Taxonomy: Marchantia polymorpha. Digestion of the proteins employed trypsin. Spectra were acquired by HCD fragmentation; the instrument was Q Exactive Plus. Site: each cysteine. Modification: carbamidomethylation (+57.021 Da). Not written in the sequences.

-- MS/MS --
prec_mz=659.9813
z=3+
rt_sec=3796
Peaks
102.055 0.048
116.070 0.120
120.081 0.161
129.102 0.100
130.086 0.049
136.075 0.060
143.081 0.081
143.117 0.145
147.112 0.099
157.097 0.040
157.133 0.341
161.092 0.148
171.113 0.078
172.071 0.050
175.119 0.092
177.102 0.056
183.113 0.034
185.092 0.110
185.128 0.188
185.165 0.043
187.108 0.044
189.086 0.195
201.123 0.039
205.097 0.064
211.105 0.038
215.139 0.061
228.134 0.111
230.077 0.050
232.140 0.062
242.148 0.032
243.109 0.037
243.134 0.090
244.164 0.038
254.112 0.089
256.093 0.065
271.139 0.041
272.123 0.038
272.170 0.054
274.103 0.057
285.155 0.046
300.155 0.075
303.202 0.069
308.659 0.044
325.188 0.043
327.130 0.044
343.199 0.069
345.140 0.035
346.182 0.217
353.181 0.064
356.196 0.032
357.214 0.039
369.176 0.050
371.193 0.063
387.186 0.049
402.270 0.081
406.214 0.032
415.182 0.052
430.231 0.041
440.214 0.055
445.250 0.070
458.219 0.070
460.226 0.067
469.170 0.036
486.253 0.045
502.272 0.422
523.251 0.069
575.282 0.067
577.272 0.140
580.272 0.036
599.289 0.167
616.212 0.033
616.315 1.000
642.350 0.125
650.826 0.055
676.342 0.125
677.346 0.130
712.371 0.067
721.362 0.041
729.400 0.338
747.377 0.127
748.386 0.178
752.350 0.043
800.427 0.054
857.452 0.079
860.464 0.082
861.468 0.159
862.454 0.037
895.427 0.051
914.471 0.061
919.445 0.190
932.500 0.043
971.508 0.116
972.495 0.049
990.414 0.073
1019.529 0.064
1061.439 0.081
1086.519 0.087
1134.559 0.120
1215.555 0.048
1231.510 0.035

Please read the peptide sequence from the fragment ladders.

The precursor has m/z 659.9813 and charge 3+, which gives a neutral mass of 1976.922 Da.

Starting from water plus a proton (19.018), the y series reads from the C-terminus:
y1 175.119: +156.101 = R
y2 232.140: +57.021 = G
y3 346.182: +114.042 = N
y4 445.250: +99.068 = V
y5 502.272: +57.022 = G
y6 616.315: +114.043 = N
y7 729.400: +113.085 = L/I
y8 800.427: +71.027 = A
y9 857.452: +57.025 = G
y10 914.471: +57.019 = G
y11 971.508: +57.037 = G
y12 1086.519: +115.011 = D
y13 1215.555: +129.036 = E
From the final y ion to the full peptide (MH+): 762.37 = a gap, left open

That gives <gap 762.37>EDGGGALNGVNGR; these steps do not settle the rest. L stands for leucine or isoleucine, which have the same mass.

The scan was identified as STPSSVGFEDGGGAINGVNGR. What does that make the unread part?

- STPSSVGF: calculated 762.355, observed 762.37
The whole peptide comes to 1976.919 Da, against 1976.922 measured.

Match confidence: confident
Labelled peaks: 616.315 (y6) | 502.272 (y5) | 729.400 (y7) | 346.182 (y3) | 189.086 (b2) | 599.289 (y6-NH3) | 120.081 (immonium F) | 161.092 (a2) | 971.508 (y11) | 175.119 (y1) | 254.112 (int(PSS-H2O)) | 1086.519 (y12) | 857.452 (y9) | 445.250 (y4) | 712.371 (y7-NH3) | 575.282 (int(PSSVGF)) | 371.193 (int(PSSV)) | 232.140 (y2) | 914.471 (y10) | 800.427 (y8) | 895.427 (y19^2) | 230.077 (int(DGG)) | 172.071 (int(GGG)) | 102.055 (immonium E) | 1215.555 (y13) | 285.155 (int(ING)) | 486.253 (y11^2) | 308.659 (y6^2) | 271.139 (int(NGV)) | 272.123 (int(PSS)) | 243.109 (int(GGGA)) | 1231.510 (b14-H2O) | 242.148 (int(GAI))